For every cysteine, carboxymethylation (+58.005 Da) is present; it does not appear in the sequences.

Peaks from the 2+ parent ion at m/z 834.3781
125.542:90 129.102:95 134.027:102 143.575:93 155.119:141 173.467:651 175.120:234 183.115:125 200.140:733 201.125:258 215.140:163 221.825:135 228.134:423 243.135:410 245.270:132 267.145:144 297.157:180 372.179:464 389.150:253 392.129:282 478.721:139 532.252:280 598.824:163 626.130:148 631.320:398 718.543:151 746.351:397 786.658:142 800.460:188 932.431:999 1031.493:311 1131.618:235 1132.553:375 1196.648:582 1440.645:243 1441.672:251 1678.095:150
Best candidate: NICFTVWDVGGQDR
Est. probability: 0.99
PTMs: only the fixed ones
Formula: C72H106N20O24S
Theoretical neutral mass: 1666.7410 Da
Mass error: +0.4 ppm
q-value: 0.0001
Protein: ADP-ribosylation factor 4 (ARF4, P18085)
Position in protein: 60-73
Taxon: Homo sapiens
Measured neutral mass: 1666.742 Da
Order not shown by the fragments: N1-I2, G10-D13
What each peak is: 932.431 is y8; 200.140 is a2; 228.134 is b2; 631.320 is y6; 746.351 is y7; 1132.553 is y10; 1031.493 is y9; 532.252 is y5; 201.125 is internal TV; 389.150 is b3; 1440.645 is y12; 175.120 is y1; 183.115 is internal TV-H2O

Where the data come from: The sample derives from Homo sapiens. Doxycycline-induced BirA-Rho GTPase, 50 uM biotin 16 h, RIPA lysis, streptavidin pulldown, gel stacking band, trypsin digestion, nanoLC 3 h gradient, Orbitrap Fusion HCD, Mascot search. Sample details: material: immortalized podocytes, streptavidin pulldown; treatment: BioID bait Rac1; genotype: wild type. The sample was digested using trypsin. MS instrument: Orbitrap Fusion.